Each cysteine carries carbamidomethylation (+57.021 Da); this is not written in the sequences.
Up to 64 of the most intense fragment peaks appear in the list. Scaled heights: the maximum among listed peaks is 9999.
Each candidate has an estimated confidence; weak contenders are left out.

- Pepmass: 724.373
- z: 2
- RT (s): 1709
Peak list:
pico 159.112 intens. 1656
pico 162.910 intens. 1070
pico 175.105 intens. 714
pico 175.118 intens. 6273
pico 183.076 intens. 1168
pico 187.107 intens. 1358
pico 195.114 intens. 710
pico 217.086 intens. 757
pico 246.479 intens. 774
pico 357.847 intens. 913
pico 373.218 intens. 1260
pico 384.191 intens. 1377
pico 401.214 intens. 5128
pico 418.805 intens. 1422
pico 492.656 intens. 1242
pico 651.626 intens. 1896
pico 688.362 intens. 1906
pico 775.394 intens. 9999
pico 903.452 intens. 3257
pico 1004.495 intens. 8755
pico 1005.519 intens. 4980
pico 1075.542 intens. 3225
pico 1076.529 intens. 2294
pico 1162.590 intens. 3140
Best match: VSVSATQSSSLPER, probability 0.99
Chemical formula: C59H102N18O24; Matched intensity: 66%; Precursor neutral mass: 1446.731 Da
Peak identities: 175.118 -> y1+, 401.214 -> y3+, 688.362 -> y6+, 775.394 -> y7+, 903.452 -> y8+, 1004.495 -> y9+, 1075.542 -> y10+, 187.107 -> b2+, 384.191 -> y3-NH3+, 159.112 -> a2+

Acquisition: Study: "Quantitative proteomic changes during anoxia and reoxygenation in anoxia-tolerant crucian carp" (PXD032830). Digestion protease: trypsin. Instrument = Q Exactive.